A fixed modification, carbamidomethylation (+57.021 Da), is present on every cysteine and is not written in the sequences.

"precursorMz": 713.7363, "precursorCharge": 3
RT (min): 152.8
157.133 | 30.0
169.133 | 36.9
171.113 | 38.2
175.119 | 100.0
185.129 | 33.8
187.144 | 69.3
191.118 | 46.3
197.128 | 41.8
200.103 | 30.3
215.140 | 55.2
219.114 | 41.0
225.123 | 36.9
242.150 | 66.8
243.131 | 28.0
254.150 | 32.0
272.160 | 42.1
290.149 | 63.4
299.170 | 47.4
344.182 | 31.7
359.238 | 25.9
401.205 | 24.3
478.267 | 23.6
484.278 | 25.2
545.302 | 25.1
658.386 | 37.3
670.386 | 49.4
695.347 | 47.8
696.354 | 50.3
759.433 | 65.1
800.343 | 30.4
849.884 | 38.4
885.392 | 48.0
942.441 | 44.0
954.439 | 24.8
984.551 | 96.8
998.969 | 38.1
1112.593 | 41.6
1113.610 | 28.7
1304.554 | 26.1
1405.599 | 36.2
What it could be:
- AFAIAVALAQAGAPQTLADLAR: high
Calculated monoisotopic mass: 2138.1848 Da
Precursor mass error: +1.1 ppm
Intensity explained: 38%
Backbone bonds with an ion: 9 of 21
Protein: Transcriptional regulator, IclR family (Rmet_4432, Q1LEX9)
Location: 104-125
Taxon: Cupriavidus metallidurans
Ion assignments:
ion	m/z
y1	175.119
y9	984.551
internal AVA	242.150
y7	759.433
b3	290.149
a2	191.118
y11	1112.593
b2	219.114
y6	658.386
internal AGA	200.103
y3	359.238
y5	545.302

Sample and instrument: Derived from Cupriavidus metallidurans CH34. The sample: medium: Tris-buffered mineral salt medium with sodium gluconate. Protein cleavage by trypsin. Data were collected with HCD fragmentation on Orbitrap Exploris 480.